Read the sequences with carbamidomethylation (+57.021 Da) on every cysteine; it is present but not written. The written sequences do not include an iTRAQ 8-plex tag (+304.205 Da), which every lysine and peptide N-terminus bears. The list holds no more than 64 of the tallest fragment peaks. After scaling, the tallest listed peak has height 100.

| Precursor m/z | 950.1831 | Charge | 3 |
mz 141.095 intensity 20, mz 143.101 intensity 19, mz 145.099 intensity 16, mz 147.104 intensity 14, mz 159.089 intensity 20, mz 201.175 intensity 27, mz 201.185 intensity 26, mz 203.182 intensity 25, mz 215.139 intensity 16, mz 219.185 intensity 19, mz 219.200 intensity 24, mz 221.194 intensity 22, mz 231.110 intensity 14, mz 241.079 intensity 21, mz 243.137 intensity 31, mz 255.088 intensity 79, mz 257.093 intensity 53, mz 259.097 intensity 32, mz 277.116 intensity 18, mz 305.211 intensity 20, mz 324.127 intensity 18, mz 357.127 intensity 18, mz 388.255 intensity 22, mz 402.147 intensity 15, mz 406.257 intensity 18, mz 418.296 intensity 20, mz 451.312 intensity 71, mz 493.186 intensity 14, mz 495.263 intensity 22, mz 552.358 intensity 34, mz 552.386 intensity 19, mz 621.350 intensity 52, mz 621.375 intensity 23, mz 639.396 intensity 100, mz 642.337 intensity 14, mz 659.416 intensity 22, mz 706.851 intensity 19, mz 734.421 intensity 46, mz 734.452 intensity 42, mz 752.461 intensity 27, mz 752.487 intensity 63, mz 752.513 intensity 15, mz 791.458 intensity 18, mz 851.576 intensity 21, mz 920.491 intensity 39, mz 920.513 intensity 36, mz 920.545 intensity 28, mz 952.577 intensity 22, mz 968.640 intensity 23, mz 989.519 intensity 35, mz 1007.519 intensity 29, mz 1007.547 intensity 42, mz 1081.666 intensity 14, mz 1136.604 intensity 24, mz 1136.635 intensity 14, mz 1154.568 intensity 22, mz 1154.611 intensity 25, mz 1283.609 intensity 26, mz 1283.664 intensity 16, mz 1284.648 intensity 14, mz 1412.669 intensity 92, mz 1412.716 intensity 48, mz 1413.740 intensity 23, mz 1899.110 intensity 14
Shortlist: {"TSQIGESFEEILEETVISTK": 0.99}
Chemical formula: C111[13C]14H206N28[15N]2O44; Calculated mass: 2847.5215 Da; Error: +2.1 ppm; Matched intensity: 43%; Bond coverage: 14 of 19; Species: Felis catus; Precursor neutral mass: 2847.527 Da
Fragment matches:
mz 141.095 intensity 20 "?", mz 143.101 intensity 19 "?", mz 145.099 intensity 16 "?", mz 147.104 intensity 14 "?", mz 159.089 intensity 20 "?", mz 201.175 intensity 27 "?", mz 201.185 intensity 26 "?", mz 203.182 intensity 25 "?", mz 215.139 intensity 16 "?", mz 219.185 intensity 19 "?", mz 219.200 intensity 24 "?", mz 221.194 intensity 22 "?", mz 231.110 intensity 14 "?", mz 241.079 intensity 21 "?", mz 243.137 intensity 31 "?", mz 255.088 intensity 79 "?", mz 257.093 intensity 53 "?", mz 259.097 intensity 32 "?", mz 277.116 intensity 18 "?", mz 305.211 intensity 20 "cleaved tag", mz 324.127 intensity 18 "?", mz 357.127 intensity 18 "?", mz 388.255 intensity 22 "?", mz 402.147 intensity 15 "?", mz 406.257 intensity 18 "b1", mz 418.296 intensity 20 "?", mz 451.312 intensity 71 "y1", mz 493.186 intensity 14 "ESFE internal", mz 495.263 intensity 22 "?", mz 552.358 intensity 34 "y2", mz 552.386 intensity 19 "?", mz 621.350 intensity 52 "b3", mz 621.375 intensity 23 "y3-H2O", mz 639.396 intensity 100 "y3", mz 642.337 intensity 14 "?", mz 659.416 intensity 22 "?", mz 706.851 intensity 19 "?", mz 734.421 intensity 46 "b4", mz 734.452 intensity 42 "y4-H2O", mz 752.461 intensity 27 "?", mz 752.487 intensity 63 "y4", mz 752.513 intensity 15 "?", mz 791.458 intensity 18 "b5", mz 851.576 intensity 21 "?", mz 920.491 intensity 39 "b6", mz 920.513 intensity 36 "?", mz 920.545 intensity 28 "?", mz 952.577 intensity 22 "y6", mz 968.640 intensity 23 "?", mz 989.519 intensity 35 "b7-H2O", mz 1007.519 intensity 29 "b7", mz 1007.547 intensity 42 "?", mz 1081.666 intensity 14 "?", mz 1136.604 intensity 24 "b8-H2O", mz 1136.635 intensity 14 "?", mz 1154.568 intensity 22 "?", mz 1154.611 intensity 25 "b8", mz 1283.609 intensity 26 "?", mz 1283.664 intensity 16 "b9", mz 1284.648 intensity 14 "?", mz 1412.669 intensity 92 "b10", mz 1412.716 intensity 48 "?", mz 1413.740 intensity 23 "?", mz 1899.110 intensity 14 "?"

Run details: The sample is from Felis catus. Sample details: time: 7 days post-infection. Protein digestion was performed with trypsin. Data acquired on TripleTOF 5600.